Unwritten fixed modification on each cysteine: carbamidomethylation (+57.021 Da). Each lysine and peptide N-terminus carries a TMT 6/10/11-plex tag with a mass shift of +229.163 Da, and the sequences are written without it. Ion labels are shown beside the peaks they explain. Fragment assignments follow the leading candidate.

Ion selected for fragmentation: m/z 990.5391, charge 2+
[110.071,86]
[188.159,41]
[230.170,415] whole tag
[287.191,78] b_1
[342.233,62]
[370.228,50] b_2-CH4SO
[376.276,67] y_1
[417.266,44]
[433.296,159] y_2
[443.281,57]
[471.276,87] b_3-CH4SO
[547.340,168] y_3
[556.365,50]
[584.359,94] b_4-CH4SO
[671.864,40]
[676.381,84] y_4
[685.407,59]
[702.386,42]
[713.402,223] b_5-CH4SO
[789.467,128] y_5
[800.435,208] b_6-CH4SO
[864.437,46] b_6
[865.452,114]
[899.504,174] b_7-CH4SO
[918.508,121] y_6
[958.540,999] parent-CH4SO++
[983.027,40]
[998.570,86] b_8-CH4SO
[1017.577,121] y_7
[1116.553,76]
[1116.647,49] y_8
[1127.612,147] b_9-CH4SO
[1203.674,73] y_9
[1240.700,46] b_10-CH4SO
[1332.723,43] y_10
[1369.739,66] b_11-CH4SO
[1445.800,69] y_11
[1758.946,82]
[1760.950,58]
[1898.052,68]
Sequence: GM[+15.9949]TLESVVELENGK - 99%
Mods: oxidation on M2
Formula: C79[13C]8H148N18[15N]2O29S
Calculated monoisotopic mass: 1979.0651 Da
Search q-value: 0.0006
Observed mass: 1979.064 Da
Residues the ladder does not order: M2-T3

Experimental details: Protease for the digest: trypsin. Recorded on Orbitrap Fusion Lumos.